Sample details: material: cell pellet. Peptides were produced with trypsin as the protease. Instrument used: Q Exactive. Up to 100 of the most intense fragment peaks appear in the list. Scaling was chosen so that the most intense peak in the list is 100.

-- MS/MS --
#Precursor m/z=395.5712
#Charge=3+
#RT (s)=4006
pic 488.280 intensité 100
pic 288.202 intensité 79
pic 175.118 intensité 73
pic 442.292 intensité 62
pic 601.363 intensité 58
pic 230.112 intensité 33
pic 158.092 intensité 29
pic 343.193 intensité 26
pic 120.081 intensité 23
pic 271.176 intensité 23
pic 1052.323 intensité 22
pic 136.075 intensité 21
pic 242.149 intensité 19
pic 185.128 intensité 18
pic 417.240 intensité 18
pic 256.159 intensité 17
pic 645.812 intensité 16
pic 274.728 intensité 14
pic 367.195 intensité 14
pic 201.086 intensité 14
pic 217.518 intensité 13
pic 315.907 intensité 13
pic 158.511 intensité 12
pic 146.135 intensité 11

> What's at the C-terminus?
R, arginine.

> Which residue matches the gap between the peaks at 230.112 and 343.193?
The observed gap, 113.081, agrees with the residue mass of leucine or isoleucine (L/I), 113.084.

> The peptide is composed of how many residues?
Its length is 11 residues.

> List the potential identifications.
TQLAAVLAELR
P(correct): 99%

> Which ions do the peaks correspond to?
158.092: y1-NH3+, 175.118: y1+, 185.128: int LA, 201.086: int AE, 230.112: b2+, 242.149: int QL, 271.176: y2-NH3+, 288.202: y2+, 343.193: b3+, 417.240: y3+, 488.280: y4+, 601.363: y5+

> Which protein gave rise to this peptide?
Tetratricopeptide repeat protein (HMPREF9195_01420, A0AA87TEQ9, Treponema medium), residues 257 to 267.

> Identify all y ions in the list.
y1, y2, y3, y4 and y5.